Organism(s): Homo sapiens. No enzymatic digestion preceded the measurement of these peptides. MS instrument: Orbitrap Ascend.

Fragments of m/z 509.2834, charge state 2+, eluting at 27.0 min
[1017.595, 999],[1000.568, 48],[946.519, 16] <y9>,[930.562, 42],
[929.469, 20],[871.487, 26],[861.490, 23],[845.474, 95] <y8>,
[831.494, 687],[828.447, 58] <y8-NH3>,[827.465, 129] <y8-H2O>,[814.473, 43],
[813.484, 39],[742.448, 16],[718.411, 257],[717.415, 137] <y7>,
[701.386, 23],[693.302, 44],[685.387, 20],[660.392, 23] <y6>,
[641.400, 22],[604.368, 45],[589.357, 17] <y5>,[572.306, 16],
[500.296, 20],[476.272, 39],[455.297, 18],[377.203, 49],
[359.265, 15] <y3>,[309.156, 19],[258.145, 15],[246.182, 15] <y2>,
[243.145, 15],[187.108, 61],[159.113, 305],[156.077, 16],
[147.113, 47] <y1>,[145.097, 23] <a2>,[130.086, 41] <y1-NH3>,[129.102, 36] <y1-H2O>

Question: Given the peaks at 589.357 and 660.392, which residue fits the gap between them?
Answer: The separation is 71.035, consistent with alanine (A) at residue mass 71.037.

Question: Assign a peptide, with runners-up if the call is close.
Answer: ATQGATEIVK 0.99
Probably co-isolated: SVINKVTEK (2+, m/z 509.30): b2 = 187.108; y3 = 377.203; y4 = 476.272; y5 = 604.368; b6 = 641.400; y6 = 718.411; b7 = 742.448; y7 = 831.494; b8 = 871.487; y8 = 930.562